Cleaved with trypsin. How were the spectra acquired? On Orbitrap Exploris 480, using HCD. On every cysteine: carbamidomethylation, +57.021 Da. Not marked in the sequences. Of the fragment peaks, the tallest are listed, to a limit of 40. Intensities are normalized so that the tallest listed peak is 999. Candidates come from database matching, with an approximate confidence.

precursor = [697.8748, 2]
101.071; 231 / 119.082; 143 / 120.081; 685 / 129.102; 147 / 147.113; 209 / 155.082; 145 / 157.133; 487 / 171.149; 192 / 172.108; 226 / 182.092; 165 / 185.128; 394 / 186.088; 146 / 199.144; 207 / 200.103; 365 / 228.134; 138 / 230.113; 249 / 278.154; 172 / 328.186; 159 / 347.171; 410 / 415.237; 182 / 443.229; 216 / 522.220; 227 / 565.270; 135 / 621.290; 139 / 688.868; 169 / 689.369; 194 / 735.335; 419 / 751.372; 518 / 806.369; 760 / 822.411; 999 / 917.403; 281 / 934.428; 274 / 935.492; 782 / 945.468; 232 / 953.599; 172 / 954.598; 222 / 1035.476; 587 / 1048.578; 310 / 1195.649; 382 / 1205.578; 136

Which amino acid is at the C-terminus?
Arginine, i.e. R.

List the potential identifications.
1) QAFLLASVENFR | 99%

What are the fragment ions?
{"a1": 101.071, "Imm-F": 120.081, "internal LA-CO": 157.133, "a2": 172.108, "b2-H2O": 182.092, "internal LA": 185.128, "b2": 200.103, "b3": 347.171, "b4-NH3": 443.229, "y4": 565.270, "p-H2O(2+)": 688.868, "p-H2O(2+)+i": 689.369, "y6": 751.372, "y7": 822.411, "y8": 935.492, "y9": 1048.578, "y10": 1195.649}

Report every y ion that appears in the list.
y4, y6, y7, y8, y9 and y10.